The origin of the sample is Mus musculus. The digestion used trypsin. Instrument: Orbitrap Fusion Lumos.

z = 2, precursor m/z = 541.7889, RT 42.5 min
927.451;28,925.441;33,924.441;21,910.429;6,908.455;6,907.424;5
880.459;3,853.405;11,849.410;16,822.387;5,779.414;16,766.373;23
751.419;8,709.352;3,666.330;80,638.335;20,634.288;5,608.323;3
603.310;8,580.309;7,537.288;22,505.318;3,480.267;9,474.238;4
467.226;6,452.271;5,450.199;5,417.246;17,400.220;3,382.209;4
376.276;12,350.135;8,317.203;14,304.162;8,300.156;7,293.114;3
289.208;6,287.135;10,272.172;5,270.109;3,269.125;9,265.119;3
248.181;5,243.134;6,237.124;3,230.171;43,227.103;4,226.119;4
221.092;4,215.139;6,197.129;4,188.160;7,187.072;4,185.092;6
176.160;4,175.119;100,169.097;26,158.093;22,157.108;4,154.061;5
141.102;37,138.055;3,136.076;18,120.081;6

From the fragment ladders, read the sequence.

From precursor m/z 541.7889 and charge 2+, the neutral mass comes to 1081.563 Da.

y series (read from the C-terminus; start 19.018, water plus a proton):
y1 175.119: +156.101 = R
y2 304.162: +129.043 = E
y3 417.246: +113.084 = L/I
y? 603.310: +186.064 = a gap that could be W, or A + D, or E + G
y? 766.373: +163.063 = Y
From the end of the y ladder to the whole peptide (MH+): 316.20 = S with the terminal +229.16

Starting from a proton (1.007), the b series reads from the N-terminus:
b1 317.203: +316.196 = S with the terminal +229.16
b2 480.267: +163.064 = Y
b3 537.288: +57.021 = G
b4 666.330: +129.042 = E
b5 779.414: +113.084 = L/I
b6 908.455: +129.041 = E
From: last b ion; to: whole peptide (MH+ - H2O); difference: 156.10 = R

matched_peptide = (tmt)-SYGELER; calculated_mass = 1081.561 Da. The mass differences alone cannot distinguish L from I.

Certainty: 0.99
Matched peaks: 136.08 = immonium Y, 157.11 = y1-H2O, 158.09 = y1-NH3, 175.12 = y1, 187.07 = int(GE), 215.14 = int(EL-CO), 221.09 = int(YG), 230.17 = tag ion, 243.13 = int(EL), 287.14 = y2-NH3, 289.21 = a1, 300.16 = int(GEL), 304.16 = y2, 317.20 = b1, 350.14 = int(YGE), 400.22 = y3-NH3, 417.25 = y3, 452.27 = a2, 480.27 = b2, 537.29 = b3, 603.31 = y5, 638.34 = a4, 666.33 = b4, 751.42 = a5, 766.37 = y6, 779.41 = b5, 880.46 = a6, 908.46 = b6